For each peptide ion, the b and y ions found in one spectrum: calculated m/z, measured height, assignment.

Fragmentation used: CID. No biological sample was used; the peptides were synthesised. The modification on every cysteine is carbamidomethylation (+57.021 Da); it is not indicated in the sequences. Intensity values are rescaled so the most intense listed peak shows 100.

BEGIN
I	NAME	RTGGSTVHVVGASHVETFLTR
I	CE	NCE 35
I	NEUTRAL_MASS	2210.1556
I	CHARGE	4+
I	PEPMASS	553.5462
# mz,height,Annotation
175.119,1,y1
258.156,1,b2
276.167,2,y2
319.187,1,y5²⁺
372.199,1,b4
374.872,4,b12³⁺
389.251,8,y3
398.707,72,b8²⁺
406.547,2,y11³⁺
433.243,3,y7²⁺
439.570,2,y12³⁺
448.241,42,b9²⁺
449.569,51,b14³⁺
459.231,2,b5
472.593,4,y13³⁺
482.592,18,b15³⁺
497.775,14,b10²⁺
501.772,10,y8²⁺
518.279,51,y14³⁺
525.606,33,b16³⁺
526.286,18,b11²⁺
536.319,19,y4
545.288,17,y9²⁺
559.289,2,b17³⁺
560.279,6,b6
561.804,6,b12²⁺
580.807,4,y10²⁺
584.985,2,y16³⁺
605.320,16,b13²⁺
608.311,6,b18³⁺
609.317,33,y11²⁺
613.995,2,y17³⁺
633.002,2,y18³⁺
637.367,26,y5
646.006,3,b19³⁺
652.010,10,y19³⁺
658.852,47,y12²⁺
659.347,100,b7
673.850,22,b14²⁺
679.689,7,b20³⁺
685.692,4,y20³⁺
708.386,53,y13²⁺
723.384,7,b15²⁺
766.409,47,y6
776.915,13,y14²⁺
787.905,3,b16²⁺
796.406,4,b8
838.429,1,b17²⁺
865.478,16,y7
895.474,2,b9
911.963,1,b18²⁺
968.505,1,b19²⁺
1002.537,1,y8
1089.569,1,y9
END

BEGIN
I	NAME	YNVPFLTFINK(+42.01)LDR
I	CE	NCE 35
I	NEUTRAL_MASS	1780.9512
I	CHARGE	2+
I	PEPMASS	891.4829
# mz,height,Annotation
377.182,6,b3
403.230,2,y3
621.303,3,b5
690.372,7,b11²⁺
752.930,35,y12²⁺
800.462,59,y6
835.435,19,b7
947.531,78,y7
982.503,11,b8
1048.579,100,y8
1095.587,16,b9
1161.663,38,y9
1209.630,3,b10
1308.731,15,y10
1379.736,5,b11
1405.784,62,y11
1492.820,6,b12
1504.852,7,y12
1607.847,4,b13
END

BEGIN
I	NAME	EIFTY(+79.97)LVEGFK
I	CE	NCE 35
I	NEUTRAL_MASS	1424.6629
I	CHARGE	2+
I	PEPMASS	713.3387
# mz,height,Annotation
243.134,3,b2
351.203,13,y3
390.202,2,b3
480.245,16,y4
491.250,1,b4
518.741,20,y8²⁺
579.314,11,y5
592.275,100,y9²⁺
692.398,15,y6
734.280,1,b5
847.364,2,b6
935.427,23,y7
946.432,3,b7
1036.475,28,y8
1075.475,5,b8
1183.543,20,y9
1279.565,4,b10
END

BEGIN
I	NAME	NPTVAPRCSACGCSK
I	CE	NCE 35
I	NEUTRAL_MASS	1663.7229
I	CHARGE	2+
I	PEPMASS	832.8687
# mz,height,Annotation
234.145,2,y2
313.151,6,b3
368.709,1,b7²⁺
394.175,17,y3
412.219,5,b4
448.724,1,b8²⁺
451.197,10,y4
465.167,3,y8²⁺
483.256,14,b5
543.218,2,y9²⁺
591.744,15,y10²⁺
607.774,2,b11²⁺
611.228,14,y5
627.263,16,y11²⁺
676.797,13,y12²⁺
682.265,15,y6
716.300,5,b13²⁺
727.321,57,y13²⁺
736.410,7,b7
759.816,6,b14²⁺
769.297,15,y7
775.847,90,y14²⁺
896.441,6,b8
929.327,7,y8
983.473,14,b9
1054.510,31,b10
1085.428,3,y9
1182.481,100,y10
1214.541,13,b11
1253.518,94,y11
1271.562,10,b12
1352.587,24,y12
1431.593,10,b13
1453.635,8,y13
1518.625,6,b14
END

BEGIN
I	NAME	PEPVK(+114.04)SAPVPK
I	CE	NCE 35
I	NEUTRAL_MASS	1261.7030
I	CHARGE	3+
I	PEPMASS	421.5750
# mz,height,Annotation
220.647,5,y4²⁺
227.103,6,b2
244.166,12,y2
324.155,3,b3
333.184,14,b5²⁺
376.701,3,b6²⁺
412.219,90,b7²⁺
440.287,100,y4
510.280,4,b9²⁺
511.324,5,y5
518.811,3,y9²⁺
598.356,10,y6
823.431,2,b7
END

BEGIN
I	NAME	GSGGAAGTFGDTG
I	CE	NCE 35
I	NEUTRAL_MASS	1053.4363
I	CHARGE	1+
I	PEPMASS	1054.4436
# mz,height,Annotation
401.178,1,b6
458.199,3,b7
496.204,10,y5
559.247,7,b8
597.251,13,y6
654.273,39,y7
706.315,19,b9
725.310,38,y8
763.337,4,b10
796.347,15,y9
853.369,14,y10
878.364,100,b11
910.390,36,y11
979.412,76,b12
END

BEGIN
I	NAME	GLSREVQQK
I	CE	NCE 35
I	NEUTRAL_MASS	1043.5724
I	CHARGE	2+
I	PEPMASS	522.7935
# mz,height,Annotation
171.113,5,b2
251.653,2,y4²⁺
258.145,29,b3
275.171,9,y2
321.682,3,b6²⁺
385.711,27,b7²⁺
394.225,6,y6²⁺
403.230,6,y3
414.246,9,b4
437.741,12,y7²⁺
449.741,10,b8²⁺
494.283,10,y8²⁺
502.298,23,y4
543.289,22,b5
631.341,8,y5
642.357,56,b6
770.416,100,b7
787.442,4,y6
874.474,9,y7
898.474,63,b8
END

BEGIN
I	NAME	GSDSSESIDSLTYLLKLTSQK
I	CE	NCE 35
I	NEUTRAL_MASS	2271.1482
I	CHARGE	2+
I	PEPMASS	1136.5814
# mz,height,Annotation
362.203,8,y3
576.335,33,y5
650.226,8,b7
704.430,50,y6
763.310,17,b8
817.514,33,y7
855.488,25,y15²⁺
878.337,17,b9
920.009,8,y16²⁺
930.598,100,y8
963.525,17,y17²⁺
965.369,8,b10
1007.041,92,y18²⁺
1063.529,8,b20²⁺
1064.555,8,y19²⁺
1093.662,67,y9
1108.071,8,y20²⁺
1194.709,67,y10
1307.793,25,y11
1394.825,92,y12
1509.852,75,y13
1568.733,8,b15
1622.936,17,y14
1709.968,25,y15
1809.912,17,b17
1910.959,8,b18
END